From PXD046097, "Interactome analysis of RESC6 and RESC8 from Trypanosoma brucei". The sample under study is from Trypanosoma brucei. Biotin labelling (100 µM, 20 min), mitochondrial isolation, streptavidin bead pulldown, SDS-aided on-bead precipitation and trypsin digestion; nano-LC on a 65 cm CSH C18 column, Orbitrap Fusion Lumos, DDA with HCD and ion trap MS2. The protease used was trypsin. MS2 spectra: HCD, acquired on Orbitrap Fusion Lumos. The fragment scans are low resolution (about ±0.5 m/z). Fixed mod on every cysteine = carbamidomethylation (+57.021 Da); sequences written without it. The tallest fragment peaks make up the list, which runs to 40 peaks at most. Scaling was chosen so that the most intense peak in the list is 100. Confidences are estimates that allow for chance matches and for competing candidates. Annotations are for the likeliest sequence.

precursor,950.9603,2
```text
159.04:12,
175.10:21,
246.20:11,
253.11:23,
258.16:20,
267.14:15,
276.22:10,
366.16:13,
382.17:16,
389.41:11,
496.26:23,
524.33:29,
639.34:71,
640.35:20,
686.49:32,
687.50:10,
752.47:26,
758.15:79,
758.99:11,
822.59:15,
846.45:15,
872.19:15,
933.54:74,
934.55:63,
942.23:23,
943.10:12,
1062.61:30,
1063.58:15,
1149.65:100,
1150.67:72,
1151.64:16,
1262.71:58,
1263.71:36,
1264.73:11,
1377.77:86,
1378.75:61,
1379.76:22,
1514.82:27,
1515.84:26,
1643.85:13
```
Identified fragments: b2 (159.04), y1 (175.10), b3 (258.16), y2 (276.22), y3 (389.41), a5 (496.26), b5 (524.33), b6 (639.34), b6 13C (640.35), y6 (686.49), y6 13C (687.50), b7 (752.47), y13++ (758.15), y14++ (822.59), y7 (846.45), y15++ (872.19), y8 (933.54), prec-H2O++ (942.23), y9 (1062.61), y9 13C (1063.58), y10 (1149.65), y10 13C (1150.67), y11 (1262.71), y11 13C (1263.71), y12 (1377.77), y12 13C (1378.75), y13 (1514.82), y13 13C (1515.84), y14 (1643.85)
Peptide: SAVEHDISESCPSLLTR
Match confidence: 99%
Competing matches: none in contention
Mods: only the fixed ones | Formula: C78H129N23O30S | Theoretical neutral mass: 1899.8996 Da | Mass error: +3.4 ppm | Cleavages seen: 13 of 16 | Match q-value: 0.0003 | Protein's organism: Trypanosoma brucei | Order not fixed by the main ion series: S1-A2, P12-L14